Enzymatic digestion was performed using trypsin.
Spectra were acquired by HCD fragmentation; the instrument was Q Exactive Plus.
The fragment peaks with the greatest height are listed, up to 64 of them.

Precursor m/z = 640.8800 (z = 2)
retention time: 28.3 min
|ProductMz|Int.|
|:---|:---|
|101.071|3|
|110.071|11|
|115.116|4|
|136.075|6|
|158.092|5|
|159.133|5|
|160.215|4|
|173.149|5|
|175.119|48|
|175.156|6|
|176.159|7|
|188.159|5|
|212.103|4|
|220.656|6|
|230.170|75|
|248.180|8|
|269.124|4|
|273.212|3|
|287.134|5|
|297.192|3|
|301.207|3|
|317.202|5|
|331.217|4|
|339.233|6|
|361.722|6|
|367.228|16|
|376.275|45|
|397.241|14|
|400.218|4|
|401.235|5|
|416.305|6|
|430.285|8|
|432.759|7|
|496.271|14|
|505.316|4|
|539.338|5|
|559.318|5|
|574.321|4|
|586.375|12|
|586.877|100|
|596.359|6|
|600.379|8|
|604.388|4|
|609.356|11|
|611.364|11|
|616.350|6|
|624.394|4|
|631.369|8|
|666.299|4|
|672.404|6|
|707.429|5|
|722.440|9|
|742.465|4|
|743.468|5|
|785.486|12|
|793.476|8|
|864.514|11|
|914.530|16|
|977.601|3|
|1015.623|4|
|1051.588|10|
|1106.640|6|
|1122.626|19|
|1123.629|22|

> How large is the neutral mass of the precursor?
Subtract 1.00728 from the m/z and multiply the result by 2: 1279.745 Da.

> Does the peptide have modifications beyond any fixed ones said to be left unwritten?
Yes. Present: a TMT 6/10/11-plex tag on the N-terminus.

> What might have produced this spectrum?
(tmt)-HEIIAALER
Posterior probability: 99%

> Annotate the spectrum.
110.07 -> immonium H, 158.09 -> y1-NH3, 175.12 -> y1, 230.17 -> whole tag, 287.13 -> y2-NH3, 339.23 -> a1, 361.72 -> b4^2, 367.23 -> b1, 397.24 -> b5^2, 400.22 -> y3-NH3, 432.76 -> b6^2, 496.27 -> b2, 559.32 -> y5, 609.36 -> b3, 672.40 -> y6, 722.44 -> b4, 785.49 -> y7, 793.48 -> b5, 864.51 -> b6, 914.53 -> y8, 977.60 -> b7, 1106.64 -> b8

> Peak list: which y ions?
y1, y5, y6, y7 and y8.